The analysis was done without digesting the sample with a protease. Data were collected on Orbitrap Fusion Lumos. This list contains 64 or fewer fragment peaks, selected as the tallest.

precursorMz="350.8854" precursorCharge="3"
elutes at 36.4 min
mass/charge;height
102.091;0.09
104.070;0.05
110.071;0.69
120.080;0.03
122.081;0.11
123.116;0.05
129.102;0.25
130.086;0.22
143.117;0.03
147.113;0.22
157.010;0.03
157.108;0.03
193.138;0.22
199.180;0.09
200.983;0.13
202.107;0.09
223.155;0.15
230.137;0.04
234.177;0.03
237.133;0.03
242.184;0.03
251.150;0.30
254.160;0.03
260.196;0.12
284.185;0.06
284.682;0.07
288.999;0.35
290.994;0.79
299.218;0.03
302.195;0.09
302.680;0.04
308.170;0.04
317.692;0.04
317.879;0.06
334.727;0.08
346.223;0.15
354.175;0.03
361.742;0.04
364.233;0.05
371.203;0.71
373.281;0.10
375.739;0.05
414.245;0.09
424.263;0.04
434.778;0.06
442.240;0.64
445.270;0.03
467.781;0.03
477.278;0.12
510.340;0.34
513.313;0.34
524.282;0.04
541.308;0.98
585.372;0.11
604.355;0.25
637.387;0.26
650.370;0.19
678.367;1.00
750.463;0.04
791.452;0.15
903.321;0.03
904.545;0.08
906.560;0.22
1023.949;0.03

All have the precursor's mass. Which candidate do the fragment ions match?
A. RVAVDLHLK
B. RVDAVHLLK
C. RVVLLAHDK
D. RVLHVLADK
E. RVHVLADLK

B

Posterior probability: 0.99
Annotation: 147.113 = y(1), 260.196 = y(2), 373.281 = y(3), 510.340 = y(4), 371.203 = b(3), 442.240 = b(4), 541.308 = b(5), 678.367 = b(6), 791.452 = b(7), 129.102 = y(1)-H2O, 130.086 = y(1)-NH3, 242.184 = y(2)-H2O, 120.080 = b(2)-NH3²⁺, 354.175 = b(3)-NH3, 524.282 = b(5)-NH3, 414.245 = a(4), 513.313 = a(5), 650.370 = a(6), 223.155 = int. HL-CO, 237.133 = int. VH, 251.150 = int. HL, 308.170 = int. AVH, 364.233 = int. HLL, 110.071 = immonium H